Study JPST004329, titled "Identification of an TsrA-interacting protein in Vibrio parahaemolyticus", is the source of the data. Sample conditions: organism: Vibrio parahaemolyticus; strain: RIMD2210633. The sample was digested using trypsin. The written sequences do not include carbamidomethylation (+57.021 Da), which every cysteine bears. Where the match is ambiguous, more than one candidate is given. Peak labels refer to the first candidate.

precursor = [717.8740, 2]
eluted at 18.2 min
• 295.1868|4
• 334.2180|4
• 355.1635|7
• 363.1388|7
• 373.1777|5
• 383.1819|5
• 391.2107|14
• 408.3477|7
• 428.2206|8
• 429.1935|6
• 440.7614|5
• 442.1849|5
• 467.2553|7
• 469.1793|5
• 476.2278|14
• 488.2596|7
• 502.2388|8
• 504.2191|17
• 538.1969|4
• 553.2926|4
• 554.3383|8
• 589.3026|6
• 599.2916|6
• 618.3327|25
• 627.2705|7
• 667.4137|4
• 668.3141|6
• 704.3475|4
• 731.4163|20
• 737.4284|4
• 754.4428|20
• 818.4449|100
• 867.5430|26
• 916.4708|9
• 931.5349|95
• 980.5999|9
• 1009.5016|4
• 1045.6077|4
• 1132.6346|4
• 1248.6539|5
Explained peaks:
391.21	y3
618.33	y5
731.42	y6
818.44	y7
931.53	y8
504.22	b5
916.47	b9
502.24	y4-NH3
667.41	y6-CH4SO
599.29	b6-H2O
488.26	internal IVQM(ox)
Plausible peptides:
- GMDSLLSIVQM(ox)PK (confidence 0.90)
Chemical formula: C61H107N15O20S2
Monoisotopic mass: 1433.7258 Da
Precursor error: +5.3 ppm
Cleavages seen: 6 of 12
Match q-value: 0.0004
Order taken from the database: G1-L5, M11-K13